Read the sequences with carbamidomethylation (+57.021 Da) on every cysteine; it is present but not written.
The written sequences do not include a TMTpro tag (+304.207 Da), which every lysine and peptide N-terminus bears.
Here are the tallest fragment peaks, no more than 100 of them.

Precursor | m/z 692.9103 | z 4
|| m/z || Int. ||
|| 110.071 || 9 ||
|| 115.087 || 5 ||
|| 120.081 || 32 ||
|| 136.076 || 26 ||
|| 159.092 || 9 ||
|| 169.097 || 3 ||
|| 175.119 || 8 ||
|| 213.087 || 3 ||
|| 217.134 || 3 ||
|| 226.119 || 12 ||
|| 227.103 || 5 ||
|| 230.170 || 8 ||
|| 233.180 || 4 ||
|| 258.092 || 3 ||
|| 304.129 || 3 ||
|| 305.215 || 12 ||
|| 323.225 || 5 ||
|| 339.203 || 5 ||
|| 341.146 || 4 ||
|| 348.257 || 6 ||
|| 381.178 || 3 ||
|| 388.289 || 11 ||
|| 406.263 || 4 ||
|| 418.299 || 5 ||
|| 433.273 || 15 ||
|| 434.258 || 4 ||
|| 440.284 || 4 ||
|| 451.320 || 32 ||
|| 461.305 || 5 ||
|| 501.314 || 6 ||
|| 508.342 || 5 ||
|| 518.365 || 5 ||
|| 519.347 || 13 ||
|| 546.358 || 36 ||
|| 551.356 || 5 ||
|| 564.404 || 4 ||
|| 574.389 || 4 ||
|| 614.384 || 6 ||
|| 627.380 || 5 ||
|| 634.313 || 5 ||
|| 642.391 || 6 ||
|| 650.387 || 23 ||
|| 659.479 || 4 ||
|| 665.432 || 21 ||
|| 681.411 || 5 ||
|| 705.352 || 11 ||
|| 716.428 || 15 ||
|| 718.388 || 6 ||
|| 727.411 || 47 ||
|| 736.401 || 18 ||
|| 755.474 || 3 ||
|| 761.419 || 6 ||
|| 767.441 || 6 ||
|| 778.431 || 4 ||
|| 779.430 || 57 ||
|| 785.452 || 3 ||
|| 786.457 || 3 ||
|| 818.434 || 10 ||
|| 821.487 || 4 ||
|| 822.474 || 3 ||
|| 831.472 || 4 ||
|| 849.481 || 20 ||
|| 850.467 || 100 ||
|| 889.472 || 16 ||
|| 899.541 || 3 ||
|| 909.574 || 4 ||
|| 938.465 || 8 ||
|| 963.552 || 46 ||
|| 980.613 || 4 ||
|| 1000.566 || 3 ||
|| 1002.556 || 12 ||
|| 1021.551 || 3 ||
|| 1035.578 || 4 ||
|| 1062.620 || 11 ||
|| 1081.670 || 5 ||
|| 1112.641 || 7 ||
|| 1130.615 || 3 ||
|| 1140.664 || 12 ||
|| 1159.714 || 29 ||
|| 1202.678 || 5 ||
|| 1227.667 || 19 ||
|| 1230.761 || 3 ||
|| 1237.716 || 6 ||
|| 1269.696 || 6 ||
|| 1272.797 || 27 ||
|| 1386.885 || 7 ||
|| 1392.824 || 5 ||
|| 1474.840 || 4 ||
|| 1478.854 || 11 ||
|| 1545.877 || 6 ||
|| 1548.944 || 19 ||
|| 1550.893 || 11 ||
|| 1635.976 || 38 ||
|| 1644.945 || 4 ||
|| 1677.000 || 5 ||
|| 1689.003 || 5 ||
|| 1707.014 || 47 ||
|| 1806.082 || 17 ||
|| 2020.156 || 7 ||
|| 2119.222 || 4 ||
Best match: TLMEALVASYLIKPEVQVR 0.99
Calculated monoisotopic mass: 2767.6167 Da
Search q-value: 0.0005
Precursor neutral mass: 2767.612 Da
Peak annotations: y1 (175.119), y4 (501.314), y6 (727.411), y7 (1159.714), y8 (1272.797), y10 (1548.944), y11 (1635.976), y12 (1707.014), y13 (1806.082), b1 (406.263), b2 (519.347), b3 (650.387), b4 (779.430), b5 (850.467), b6 (963.552), b7 (1062.620), y12-H2O (1689.003), b4-H2O (761.419), b9-H2O (1202.678), a5 (822.474), internal PE (227.103), internal LIK (659.479), imm(Y) (136.076), intact tag (305.215)
Likely co-fragmented peptide: LGCTLPQLAIAWCLR, 3+, precursor 692.72. Ions: y4 (634.313), y5 (705.352), b4 (736.401), y6 (818.434), b5 (849.481), y7 (889.472), y8 (1002.556), y9 (1130.615), y10 (1227.667)

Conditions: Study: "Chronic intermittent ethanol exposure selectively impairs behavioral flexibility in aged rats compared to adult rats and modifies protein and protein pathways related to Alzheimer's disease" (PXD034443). Material from Rattus norvegicus was analysed. Recorded for this sample: material: hippocampus; time: young adult (8 weeks old at start); tmt mix: ethanol gavage and water gavage rats; fraction: 2. Peptides were generated by digestion with trypsin. The instrument in this experiment was Q Exactive HF.